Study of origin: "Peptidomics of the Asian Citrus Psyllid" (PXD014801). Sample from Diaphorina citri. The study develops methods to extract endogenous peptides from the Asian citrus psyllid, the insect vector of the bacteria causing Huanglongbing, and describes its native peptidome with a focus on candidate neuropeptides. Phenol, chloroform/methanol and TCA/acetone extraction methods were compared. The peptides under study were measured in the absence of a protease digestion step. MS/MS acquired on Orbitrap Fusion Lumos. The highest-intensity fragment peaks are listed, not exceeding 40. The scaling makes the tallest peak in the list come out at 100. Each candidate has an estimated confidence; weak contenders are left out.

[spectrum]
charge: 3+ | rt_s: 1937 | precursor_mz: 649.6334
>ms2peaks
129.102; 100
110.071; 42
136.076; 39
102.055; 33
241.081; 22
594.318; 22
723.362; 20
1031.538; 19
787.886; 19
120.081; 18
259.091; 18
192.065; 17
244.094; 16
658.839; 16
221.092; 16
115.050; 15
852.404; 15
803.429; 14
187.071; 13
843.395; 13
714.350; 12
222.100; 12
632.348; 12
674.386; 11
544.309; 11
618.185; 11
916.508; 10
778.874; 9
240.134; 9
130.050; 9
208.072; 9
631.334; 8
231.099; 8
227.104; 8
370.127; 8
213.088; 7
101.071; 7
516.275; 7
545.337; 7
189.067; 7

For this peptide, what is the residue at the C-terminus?
K (lysine).

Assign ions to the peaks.
129.102 -> y1-H2O, 102.055 -> imm E, 594.318 -> y10^2+, 723.362 -> y12^2+, 1031.538 -> y8, 787.886 -> y13^2+, 244.094 -> b3, 658.839 -> y11^2+, 115.050 -> b2, 852.404 -> y14^2+, 803.429 -> y6, 843.395 -> y14-H2O^2+, 714.350 -> y12-H2O^2+, 674.386 -> y5, 916.508 -> y7, 778.874 -> y13-H2O^2+, 516.275 -> y8^2+, 545.337 -> y4

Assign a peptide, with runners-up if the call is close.
GGEEEEEGVDLEELERK - 99%

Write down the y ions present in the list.
y4, y5, y6, y7, y8, y10, y11, y12, y13 and y14.

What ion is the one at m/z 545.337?
Peak m/z 545.337 -> y4: the last 4 residues (LERK), charge 1+.

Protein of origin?
Lon protease homolog (LOC103517923, A0A1S4ELY5), residues 127 to 143 (not unique: other genes encoding it, 1).